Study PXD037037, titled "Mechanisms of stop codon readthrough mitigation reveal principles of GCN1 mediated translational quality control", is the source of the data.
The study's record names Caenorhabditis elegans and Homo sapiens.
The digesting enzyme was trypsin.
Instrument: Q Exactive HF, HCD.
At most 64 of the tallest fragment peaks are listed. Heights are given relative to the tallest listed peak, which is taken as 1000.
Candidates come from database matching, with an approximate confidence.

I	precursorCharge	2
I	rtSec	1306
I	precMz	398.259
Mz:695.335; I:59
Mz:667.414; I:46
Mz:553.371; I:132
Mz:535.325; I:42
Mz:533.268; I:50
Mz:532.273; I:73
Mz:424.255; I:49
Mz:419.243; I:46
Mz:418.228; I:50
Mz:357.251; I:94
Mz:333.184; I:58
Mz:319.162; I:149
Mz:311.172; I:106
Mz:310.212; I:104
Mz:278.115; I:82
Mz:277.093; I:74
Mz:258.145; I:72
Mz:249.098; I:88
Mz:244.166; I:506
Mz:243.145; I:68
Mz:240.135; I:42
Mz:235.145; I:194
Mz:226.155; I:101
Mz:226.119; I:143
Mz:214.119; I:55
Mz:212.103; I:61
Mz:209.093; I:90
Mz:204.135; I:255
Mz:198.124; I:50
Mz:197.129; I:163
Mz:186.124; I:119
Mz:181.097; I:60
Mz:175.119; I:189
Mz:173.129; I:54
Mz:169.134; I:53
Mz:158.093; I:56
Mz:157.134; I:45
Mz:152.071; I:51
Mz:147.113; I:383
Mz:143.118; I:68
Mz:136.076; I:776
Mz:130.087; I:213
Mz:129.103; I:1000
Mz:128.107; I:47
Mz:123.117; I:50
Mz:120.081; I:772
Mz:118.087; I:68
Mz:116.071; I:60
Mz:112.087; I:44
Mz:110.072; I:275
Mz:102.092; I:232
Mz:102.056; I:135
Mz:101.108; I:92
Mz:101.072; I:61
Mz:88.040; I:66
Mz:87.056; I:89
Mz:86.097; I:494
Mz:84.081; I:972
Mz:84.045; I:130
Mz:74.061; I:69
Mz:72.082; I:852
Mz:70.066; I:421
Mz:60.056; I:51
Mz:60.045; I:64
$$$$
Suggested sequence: KNPVLPK (95%)
Calculated monoisotopic mass: 794.5014 Da; Matched intensity: 53%; Cleavages seen: 5 of 6; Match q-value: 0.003; Precursor neutral mass: 794.503 Da; Order not shown by the fragments: P3-V4
Peak assignments: 70.07 [Imm-P]; 72.08 [Imm-V]; 84.08 [Imm-K-NH3]; 86.10 [Imm-L/I]; 87.06 [Imm-N]; 101.11 [a1]; 129.10 [y1-H2O]; 130.09 [y1-NH3]; 147.11 [y1]; 226.12 [b2-NH3]; 226.16 [y2-H2O]; 243.15 [b2]; 244.17 [y2]; 310.21 [internal PVL]; 311.17 [internal NPV]; 357.25 [y3]; 424.26 [internal NPVL]; 535.33 [b5-NH3]; 553.37 [y5]; 667.41 [y6]